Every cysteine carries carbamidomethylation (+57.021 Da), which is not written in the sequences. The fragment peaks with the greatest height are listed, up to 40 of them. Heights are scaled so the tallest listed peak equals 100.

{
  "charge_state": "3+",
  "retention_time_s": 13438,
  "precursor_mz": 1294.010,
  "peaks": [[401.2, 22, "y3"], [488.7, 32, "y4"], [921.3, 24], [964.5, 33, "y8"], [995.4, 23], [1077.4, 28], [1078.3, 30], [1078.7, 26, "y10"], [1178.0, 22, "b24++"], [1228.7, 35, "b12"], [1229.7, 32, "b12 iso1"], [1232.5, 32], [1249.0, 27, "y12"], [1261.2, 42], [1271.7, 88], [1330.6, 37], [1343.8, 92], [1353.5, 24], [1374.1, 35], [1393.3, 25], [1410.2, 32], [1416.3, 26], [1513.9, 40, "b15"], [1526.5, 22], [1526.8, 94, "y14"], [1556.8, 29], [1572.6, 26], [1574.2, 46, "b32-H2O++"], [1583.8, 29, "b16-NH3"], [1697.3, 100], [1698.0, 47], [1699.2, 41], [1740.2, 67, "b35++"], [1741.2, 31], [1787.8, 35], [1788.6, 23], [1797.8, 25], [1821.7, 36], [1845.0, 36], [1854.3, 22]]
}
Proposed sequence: LLNEPTAAAIAYGLDSGQEGVIAVYDLGGGTFDISILR - 0.60
Observed mass: 3879.008 Da

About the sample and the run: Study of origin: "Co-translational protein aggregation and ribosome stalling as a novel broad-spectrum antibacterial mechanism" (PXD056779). Sample source (organism): Escherichia coli. Sample details: material: cells. Digestion protease: trypsin. The peptides were measured on LTQ Orbitrap Elite. MS2 resolution: low (0.5 m/z tolerance).